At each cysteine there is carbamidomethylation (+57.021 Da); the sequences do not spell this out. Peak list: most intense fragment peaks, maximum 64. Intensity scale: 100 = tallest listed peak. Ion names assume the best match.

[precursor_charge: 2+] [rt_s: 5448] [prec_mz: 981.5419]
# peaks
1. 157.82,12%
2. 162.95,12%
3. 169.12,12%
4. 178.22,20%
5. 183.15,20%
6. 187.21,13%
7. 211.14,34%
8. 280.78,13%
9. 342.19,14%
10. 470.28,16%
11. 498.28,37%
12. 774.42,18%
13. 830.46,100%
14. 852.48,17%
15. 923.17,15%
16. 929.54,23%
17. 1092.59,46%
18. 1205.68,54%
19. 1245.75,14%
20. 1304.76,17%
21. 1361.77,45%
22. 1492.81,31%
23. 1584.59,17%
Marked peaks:
830.46  y7
929.54  y8 +V
1092.59  y9 +Y
1205.68  y10 +I
1304.76  y11 +V
1361.77  y12 +G
1492.81  y13 +M
470.28  b4
852.48  b8-H2O
183.15  internal PL-CO
211.14  internal PL
342.19  internal PLM
498.28  internal PLMGV
Potential peptides:
1. MKPLMGVIYVPLTDKEK: high
Molecular formula: C90H152N20O24S2
Calculated mass: 1961.0730 Da
Mass error: -1.9 ppm
Share of listed intensity explained: 76%
Bonds covered: 7 of 16
Protein match: Protein-L-isoaspartate(D-aspartate) O-methyltransferase (PCMT1, P22061)
Location: 205-221
Taxon: Homo sapiens
Neutral mass: 1961.069 Da

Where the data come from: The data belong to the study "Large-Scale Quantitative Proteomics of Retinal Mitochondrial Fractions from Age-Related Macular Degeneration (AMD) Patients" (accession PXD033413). Source species: Homo sapiens. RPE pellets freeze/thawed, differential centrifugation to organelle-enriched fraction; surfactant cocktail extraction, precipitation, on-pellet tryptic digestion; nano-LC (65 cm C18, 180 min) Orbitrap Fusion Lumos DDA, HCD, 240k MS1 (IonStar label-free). Experimental condition: material: retinal pigment epithelium, organelle-enriched fraction; clinical group: early AMD (Minnesota Grading System stage 2). Proteins were proteolysed with trypsin. Recorded on Orbitrap Fusion Lumos.